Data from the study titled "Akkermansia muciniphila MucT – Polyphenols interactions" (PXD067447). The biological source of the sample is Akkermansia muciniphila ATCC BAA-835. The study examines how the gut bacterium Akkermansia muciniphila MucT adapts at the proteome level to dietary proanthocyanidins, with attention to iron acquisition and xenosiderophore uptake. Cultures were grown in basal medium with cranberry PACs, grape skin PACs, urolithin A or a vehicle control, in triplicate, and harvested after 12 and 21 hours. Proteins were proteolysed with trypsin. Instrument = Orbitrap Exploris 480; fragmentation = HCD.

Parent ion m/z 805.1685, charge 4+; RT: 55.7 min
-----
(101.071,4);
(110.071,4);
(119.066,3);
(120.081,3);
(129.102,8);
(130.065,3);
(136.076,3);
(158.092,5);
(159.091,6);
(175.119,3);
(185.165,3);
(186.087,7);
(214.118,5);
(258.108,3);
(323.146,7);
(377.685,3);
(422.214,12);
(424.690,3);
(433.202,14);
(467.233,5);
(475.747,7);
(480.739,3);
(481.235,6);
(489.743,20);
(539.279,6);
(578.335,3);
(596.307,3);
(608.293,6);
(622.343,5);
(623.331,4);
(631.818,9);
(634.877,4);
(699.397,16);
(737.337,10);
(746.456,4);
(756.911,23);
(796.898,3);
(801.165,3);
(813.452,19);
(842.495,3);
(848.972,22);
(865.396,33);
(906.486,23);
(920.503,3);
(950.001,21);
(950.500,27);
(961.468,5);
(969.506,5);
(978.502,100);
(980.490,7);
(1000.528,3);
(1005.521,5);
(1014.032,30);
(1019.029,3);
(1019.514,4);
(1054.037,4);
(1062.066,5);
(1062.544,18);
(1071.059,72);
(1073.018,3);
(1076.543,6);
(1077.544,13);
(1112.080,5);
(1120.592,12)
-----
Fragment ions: 175.119: y1 +R; 842.495: y7; 578.335: y10++ +IAE; 634.877: y11++ +I; 699.397: y12++ +E; 756.911: y13++ +D; 813.452: y14++ +I; 848.972: y15++ +A; 906.486: y16++ +D; 950.001: y17++ +S; 978.502: y18++ +G; 1014.032: y19++ +A; 1071.059: y20++ +N; 1120.592: y21++ +V; 186.087: b2 +AN; 323.146: b3 +H; 422.214: b4 +V; 608.293: b5 +W; 737.337: b6 +E; 865.396: b7 +Q; 433.202: b7++; 489.743: b8++ +L; 1077.544: b9 +V; 539.279: b9++; 631.818: b11++ +NA; 969.506: y18-H2O++; 1005.521: y19-NH3++; 1062.544: y20-NH3++; 1112.080: y21-NH3++; 424.690: b7-NH3++; 480.739: b8-H2O++; 481.235: b8-NH3++; 158.092: a2; 214.118: internal VN; 258.108: internal EQ; 101.071: Q immonium; 110.071: H immonium; 159.091: W immonium; 950.500: y17++ 13C
Potential peptides: {"ANHVWEQLVNAGSDAIDEIIAEASKPRQR": "99%"}
Calculated monoisotopic mass: 3216.6276 Da
Intensity explained: 86%
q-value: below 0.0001
Protein match: Vitamin B12-dependent ribonucleotide reductase (Amuc_1970, B2UNR7)
Residues: 938-966
Organism: Akkermansia muciniphila
Measured neutral mass: 3216.645 Da